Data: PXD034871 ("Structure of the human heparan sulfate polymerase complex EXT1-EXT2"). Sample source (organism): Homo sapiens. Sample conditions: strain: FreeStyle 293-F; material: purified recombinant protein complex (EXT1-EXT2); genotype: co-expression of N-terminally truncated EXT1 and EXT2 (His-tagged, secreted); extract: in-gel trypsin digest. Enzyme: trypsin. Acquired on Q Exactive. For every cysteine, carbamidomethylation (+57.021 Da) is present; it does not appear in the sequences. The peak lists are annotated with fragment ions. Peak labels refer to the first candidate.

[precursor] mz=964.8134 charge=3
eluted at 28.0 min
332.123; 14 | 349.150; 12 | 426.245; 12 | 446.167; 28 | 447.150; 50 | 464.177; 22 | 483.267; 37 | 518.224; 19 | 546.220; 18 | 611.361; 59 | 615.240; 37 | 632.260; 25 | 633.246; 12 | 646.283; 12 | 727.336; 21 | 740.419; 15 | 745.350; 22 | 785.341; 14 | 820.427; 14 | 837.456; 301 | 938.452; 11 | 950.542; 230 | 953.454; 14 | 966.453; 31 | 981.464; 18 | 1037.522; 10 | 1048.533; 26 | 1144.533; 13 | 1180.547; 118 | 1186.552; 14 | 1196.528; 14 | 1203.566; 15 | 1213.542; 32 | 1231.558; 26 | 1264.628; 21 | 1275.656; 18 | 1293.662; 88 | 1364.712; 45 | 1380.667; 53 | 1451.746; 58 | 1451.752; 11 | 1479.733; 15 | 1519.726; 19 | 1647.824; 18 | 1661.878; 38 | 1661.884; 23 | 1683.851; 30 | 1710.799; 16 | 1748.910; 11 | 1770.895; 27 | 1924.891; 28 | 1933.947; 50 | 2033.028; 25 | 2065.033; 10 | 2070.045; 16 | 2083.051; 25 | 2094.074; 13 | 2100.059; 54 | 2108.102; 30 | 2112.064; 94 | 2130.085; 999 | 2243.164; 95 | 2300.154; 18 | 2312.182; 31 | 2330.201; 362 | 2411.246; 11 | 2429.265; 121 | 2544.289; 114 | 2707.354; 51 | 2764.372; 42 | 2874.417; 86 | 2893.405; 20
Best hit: no reliable match